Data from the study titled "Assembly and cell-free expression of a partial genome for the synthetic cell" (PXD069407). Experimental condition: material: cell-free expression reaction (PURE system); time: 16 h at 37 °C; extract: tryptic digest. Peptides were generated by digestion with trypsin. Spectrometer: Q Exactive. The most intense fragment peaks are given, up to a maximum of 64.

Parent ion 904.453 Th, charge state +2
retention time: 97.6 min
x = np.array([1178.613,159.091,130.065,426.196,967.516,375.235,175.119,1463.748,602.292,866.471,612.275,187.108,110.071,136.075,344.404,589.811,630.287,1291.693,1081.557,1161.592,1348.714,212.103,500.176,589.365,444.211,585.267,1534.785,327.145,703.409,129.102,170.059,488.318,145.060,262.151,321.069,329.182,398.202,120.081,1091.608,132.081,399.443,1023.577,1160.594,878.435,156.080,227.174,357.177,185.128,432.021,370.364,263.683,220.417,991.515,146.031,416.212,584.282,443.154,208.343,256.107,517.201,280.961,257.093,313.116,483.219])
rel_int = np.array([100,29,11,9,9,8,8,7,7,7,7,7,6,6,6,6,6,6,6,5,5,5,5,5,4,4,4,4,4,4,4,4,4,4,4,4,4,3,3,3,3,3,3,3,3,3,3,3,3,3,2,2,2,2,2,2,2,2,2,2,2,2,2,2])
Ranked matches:
  WSADGLPNTYNTIISR (prob. 99%)
Mods: none | Elemental formula: C80H122N22O26 | Monoisotopic mass: 1806.8901 Da | Explained intensity: 67% | Cleavages seen: 14 of 15 | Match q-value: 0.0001 | From protein: DNA polymerase (2, P03680) | Position in protein: 81-96 | Neutral mass: 1806.891 Da
Fragment annotation: y10 = 1178.613 | immonium W = 159.091 | y8 = 967.516 | y3 = 375.235 | y1 = 175.119 | y13 = 1463.748 | a6 = 602.292 | y7 = 866.471 | b6-H2O = 612.275 | immonium Y = 136.075 | y10^2 = 589.811 | b6 = 630.287 | y11 = 1291.693 | y9 = 1081.557 | y10-NH3 = 1161.592 | y12 = 1348.714 | int(PN) = 212.103 | y5 = 589.365 | y14 = 1534.785 | b3-H2O = 327.145 | y6 = 703.409 | y4 = 488.318 | y2 = 262.151 | int(NTI) = 329.182 | y10-H2O = 1160.594 | int(II) = 227.174 | int(ADGL) = 357.177 | b2-H2O = 256.107 | b5 = 517.201